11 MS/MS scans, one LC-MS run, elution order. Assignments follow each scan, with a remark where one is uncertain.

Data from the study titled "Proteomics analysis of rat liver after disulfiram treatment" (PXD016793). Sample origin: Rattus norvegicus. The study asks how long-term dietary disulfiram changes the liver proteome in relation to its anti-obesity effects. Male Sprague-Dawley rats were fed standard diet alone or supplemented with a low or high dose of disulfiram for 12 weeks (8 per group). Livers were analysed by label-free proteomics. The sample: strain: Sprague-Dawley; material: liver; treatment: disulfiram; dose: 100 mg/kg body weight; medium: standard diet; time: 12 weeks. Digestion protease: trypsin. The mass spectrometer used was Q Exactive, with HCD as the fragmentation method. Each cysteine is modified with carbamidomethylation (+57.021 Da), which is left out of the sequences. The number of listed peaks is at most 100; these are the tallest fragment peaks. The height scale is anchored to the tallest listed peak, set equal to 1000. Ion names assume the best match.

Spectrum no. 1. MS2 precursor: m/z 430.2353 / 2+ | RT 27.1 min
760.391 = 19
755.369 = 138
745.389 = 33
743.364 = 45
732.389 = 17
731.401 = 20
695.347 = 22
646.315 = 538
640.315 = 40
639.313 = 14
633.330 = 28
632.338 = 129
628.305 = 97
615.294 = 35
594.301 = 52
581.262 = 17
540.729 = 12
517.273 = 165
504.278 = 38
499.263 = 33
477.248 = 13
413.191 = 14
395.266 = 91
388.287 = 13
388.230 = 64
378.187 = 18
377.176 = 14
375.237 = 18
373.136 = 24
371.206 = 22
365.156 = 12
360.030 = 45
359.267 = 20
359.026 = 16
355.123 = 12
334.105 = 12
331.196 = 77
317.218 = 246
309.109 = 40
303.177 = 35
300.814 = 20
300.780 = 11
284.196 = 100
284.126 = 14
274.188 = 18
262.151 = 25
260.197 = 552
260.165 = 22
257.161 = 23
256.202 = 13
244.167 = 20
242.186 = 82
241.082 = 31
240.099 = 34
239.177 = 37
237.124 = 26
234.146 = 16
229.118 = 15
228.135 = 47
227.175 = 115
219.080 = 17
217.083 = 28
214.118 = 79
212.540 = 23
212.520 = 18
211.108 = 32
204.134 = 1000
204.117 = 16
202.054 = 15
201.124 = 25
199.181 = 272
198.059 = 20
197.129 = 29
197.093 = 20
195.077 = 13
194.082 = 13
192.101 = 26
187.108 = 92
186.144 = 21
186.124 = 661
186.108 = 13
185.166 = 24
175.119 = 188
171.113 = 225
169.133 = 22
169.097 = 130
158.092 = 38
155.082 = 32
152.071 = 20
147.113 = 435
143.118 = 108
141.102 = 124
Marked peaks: y(1)-NH3+ = 158.092 | y(1)+ = 175.119 | b(2)-NH3+ = 211.108 | b(2)+ = 228.135 | y(2)+ = 262.151 | y(3)+ = 375.237 | y(4)+ = 504.278 | y(5)+ = 632.338 | y(6)-NH3+ = 743.364 | y(6)+ = 760.391
Best candidate: VQQELSR [85%]
Precursor error: +0.1 ppm | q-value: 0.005

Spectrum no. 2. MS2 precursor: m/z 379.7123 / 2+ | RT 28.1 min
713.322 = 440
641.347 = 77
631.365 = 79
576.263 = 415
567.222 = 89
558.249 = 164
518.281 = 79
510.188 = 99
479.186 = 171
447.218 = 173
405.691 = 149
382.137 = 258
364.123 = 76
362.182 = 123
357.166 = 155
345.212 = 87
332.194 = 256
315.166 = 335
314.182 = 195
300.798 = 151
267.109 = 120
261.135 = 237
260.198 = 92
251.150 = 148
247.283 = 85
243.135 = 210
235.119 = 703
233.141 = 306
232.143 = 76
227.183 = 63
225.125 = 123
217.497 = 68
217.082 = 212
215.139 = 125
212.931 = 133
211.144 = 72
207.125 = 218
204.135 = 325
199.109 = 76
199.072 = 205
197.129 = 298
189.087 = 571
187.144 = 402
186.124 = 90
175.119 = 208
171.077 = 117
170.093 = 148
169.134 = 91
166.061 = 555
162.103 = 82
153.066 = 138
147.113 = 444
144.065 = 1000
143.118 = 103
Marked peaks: none made
Best candidate: unassigned

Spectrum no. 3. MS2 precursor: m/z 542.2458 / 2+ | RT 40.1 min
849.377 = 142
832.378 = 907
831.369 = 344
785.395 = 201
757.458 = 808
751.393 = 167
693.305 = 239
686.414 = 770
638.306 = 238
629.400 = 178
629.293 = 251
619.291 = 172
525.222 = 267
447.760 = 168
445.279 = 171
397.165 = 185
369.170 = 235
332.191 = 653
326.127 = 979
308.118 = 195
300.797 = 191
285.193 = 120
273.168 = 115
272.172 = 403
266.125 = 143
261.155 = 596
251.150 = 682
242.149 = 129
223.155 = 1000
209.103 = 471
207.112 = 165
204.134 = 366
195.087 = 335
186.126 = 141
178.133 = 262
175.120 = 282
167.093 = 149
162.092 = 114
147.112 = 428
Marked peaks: none made
Best candidate: unknown
Several fragments fit a peptide of similar m/z: MGHAGAIIAGGK (2+, m/z 541.79): y(1)+ = 147.112 | y(2)+ = 204.134 | y(3)+ = 261.155 | b(3)+ = 326.127 | y(4)+ = 332.191 | b(4)+ = 397.165 | y(5)+ = 445.279 | b(6)+ = 525.222 | y(7)+ = 629.400 | b(7)+ = 638.306 | b(8)+ = 751.393 | y(9)+ = 757.458

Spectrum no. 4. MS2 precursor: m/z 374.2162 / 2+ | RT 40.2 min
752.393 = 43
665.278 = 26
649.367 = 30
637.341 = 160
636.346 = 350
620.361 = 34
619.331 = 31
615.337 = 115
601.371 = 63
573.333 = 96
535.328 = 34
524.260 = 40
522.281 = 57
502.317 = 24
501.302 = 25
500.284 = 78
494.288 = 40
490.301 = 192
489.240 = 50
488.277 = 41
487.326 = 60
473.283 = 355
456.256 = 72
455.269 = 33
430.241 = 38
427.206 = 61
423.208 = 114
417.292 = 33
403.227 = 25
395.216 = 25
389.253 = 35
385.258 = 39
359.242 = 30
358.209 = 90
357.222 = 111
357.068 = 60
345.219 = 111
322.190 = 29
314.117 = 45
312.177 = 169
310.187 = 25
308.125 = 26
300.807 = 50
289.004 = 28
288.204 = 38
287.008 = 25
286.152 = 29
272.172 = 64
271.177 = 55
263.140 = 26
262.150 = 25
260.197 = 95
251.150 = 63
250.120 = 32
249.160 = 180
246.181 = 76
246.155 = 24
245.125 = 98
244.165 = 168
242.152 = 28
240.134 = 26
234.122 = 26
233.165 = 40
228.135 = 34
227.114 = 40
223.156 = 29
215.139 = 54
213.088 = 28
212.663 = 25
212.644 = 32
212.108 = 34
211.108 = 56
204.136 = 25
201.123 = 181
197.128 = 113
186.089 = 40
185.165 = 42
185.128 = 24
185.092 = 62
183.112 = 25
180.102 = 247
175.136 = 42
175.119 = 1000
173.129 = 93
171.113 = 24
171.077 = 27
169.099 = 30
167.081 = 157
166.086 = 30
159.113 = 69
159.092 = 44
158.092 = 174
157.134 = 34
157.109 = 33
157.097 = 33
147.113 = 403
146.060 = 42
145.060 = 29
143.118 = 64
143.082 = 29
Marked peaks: none made
Best candidate: no reliable match

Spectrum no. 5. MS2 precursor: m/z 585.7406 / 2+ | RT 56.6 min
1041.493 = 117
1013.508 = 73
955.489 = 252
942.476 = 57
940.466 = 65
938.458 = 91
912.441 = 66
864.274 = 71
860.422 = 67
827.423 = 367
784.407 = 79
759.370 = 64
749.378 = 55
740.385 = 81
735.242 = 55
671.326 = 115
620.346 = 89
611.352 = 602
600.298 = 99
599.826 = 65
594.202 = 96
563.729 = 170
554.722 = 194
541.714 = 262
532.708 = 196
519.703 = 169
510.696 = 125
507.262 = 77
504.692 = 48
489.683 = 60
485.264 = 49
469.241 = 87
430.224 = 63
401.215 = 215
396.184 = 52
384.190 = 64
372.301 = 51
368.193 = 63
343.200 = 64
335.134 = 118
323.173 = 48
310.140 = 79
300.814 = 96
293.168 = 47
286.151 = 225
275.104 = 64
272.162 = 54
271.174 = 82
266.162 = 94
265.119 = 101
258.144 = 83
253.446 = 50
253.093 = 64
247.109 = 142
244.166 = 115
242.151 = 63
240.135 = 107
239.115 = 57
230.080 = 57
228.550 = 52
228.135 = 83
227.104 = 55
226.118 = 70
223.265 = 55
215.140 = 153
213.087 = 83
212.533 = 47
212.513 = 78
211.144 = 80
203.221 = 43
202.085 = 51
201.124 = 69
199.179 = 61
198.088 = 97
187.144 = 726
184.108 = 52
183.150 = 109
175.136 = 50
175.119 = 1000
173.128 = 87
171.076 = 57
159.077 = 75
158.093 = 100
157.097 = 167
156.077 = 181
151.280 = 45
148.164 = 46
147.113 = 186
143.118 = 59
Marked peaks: none made
Best candidate: not identified

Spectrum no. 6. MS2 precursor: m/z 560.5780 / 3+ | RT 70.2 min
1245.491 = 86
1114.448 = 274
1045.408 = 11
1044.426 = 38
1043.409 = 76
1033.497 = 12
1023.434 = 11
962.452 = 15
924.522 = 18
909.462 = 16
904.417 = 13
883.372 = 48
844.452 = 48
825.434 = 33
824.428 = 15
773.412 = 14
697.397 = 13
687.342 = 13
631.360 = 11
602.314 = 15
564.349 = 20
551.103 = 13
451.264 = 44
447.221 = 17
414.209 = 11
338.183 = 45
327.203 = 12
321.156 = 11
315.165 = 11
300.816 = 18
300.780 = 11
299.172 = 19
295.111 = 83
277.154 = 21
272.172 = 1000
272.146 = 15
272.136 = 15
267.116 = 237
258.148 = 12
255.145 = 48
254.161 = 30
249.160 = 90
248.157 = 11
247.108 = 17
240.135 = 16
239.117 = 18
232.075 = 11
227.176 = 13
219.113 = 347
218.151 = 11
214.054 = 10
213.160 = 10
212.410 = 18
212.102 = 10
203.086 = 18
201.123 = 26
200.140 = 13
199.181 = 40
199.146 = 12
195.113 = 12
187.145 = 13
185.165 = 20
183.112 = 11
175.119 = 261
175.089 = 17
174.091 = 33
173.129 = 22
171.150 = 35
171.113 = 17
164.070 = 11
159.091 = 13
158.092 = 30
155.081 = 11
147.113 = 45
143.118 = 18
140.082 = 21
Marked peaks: none made
Best candidate: no confident match

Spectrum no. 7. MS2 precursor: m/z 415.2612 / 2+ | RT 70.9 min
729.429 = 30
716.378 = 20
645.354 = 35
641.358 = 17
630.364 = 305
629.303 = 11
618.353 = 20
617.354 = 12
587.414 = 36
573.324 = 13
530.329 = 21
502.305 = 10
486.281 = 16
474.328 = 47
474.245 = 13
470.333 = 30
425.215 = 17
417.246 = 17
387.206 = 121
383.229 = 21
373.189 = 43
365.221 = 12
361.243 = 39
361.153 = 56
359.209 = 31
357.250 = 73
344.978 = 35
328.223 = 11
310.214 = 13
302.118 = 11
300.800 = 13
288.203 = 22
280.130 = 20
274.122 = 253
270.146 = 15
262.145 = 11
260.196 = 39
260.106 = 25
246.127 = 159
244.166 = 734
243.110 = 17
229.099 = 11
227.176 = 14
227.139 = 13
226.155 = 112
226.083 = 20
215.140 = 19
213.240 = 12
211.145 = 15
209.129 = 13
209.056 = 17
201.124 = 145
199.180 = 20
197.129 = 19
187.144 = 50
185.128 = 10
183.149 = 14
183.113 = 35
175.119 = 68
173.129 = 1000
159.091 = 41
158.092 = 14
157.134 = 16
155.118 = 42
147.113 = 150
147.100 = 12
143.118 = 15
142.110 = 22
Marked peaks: y(1)+ = 147.113 | b(2)-NH3+ = 226.083 | b(2)+ = 243.110 | y(2)+ = 260.196 | y(3)+ = 361.243 | y(4)+ = 474.328 | y(5)+ = 587.414
Best candidate: NQLLTLK [70%]

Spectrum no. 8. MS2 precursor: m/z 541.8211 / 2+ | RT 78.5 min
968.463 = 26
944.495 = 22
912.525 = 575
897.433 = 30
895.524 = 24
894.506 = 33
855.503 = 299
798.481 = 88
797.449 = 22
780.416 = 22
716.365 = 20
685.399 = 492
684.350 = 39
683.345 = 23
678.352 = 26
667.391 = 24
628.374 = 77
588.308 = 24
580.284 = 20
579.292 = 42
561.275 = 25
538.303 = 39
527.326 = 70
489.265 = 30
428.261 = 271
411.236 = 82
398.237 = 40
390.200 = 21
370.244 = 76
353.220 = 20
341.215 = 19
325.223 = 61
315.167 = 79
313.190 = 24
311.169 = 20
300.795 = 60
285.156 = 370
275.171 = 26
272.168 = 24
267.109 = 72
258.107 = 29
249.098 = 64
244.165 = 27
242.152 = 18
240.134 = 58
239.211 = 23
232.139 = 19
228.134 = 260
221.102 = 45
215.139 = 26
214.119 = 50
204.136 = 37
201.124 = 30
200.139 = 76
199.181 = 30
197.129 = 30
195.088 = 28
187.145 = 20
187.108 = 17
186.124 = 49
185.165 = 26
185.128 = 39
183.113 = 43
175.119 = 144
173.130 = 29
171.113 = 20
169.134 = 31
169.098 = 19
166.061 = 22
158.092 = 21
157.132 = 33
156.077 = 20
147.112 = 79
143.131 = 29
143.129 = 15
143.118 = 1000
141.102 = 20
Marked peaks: none made
Best candidate: not identified

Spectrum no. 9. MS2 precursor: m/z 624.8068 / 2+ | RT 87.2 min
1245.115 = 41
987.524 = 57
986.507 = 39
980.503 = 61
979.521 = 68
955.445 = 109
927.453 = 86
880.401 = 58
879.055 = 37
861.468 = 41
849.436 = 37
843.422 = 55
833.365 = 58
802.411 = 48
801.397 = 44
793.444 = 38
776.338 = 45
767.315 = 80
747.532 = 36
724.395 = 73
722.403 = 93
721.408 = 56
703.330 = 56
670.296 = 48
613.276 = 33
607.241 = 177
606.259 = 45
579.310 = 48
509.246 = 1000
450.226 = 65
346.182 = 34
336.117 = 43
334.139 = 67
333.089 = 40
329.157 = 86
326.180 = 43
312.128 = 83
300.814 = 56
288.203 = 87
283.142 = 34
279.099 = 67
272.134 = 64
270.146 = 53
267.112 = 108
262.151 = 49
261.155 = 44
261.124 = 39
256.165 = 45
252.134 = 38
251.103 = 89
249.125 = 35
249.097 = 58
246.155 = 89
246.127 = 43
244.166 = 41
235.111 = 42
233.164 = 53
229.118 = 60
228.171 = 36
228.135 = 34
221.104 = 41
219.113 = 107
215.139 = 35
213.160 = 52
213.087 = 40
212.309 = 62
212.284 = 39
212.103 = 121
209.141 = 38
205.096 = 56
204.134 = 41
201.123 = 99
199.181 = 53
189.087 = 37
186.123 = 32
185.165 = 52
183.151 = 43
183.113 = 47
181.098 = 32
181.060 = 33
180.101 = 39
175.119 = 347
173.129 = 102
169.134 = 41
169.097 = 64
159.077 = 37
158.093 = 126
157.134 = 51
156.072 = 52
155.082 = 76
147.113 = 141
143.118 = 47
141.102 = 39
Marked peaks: none made
Best candidate: not identified

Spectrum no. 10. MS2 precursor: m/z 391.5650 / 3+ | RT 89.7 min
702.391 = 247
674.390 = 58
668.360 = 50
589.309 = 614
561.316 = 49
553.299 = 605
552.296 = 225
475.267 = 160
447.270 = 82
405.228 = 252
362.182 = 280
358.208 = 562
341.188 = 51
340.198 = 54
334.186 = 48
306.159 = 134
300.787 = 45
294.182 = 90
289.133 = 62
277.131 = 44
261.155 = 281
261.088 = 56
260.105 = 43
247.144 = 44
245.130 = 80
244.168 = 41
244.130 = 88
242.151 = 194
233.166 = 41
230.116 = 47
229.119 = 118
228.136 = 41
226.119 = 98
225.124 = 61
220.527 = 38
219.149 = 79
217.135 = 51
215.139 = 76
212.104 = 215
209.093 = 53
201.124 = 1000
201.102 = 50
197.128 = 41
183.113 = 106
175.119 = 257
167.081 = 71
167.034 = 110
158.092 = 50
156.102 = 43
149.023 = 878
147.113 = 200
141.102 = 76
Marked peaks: none made
Best candidate: unknown

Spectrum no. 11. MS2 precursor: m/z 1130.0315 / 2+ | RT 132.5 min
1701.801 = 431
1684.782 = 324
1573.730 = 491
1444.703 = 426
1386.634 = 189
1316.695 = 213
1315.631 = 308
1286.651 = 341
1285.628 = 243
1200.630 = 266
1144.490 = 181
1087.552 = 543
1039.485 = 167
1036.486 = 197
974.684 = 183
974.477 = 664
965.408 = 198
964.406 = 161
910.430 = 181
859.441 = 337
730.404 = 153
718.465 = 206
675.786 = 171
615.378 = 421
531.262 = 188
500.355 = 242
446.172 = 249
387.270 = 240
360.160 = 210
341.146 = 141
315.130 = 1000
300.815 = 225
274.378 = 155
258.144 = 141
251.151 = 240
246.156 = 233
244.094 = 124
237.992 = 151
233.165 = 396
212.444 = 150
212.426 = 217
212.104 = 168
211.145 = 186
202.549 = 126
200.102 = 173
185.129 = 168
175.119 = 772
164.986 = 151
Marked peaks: none made
Best candidate: unknown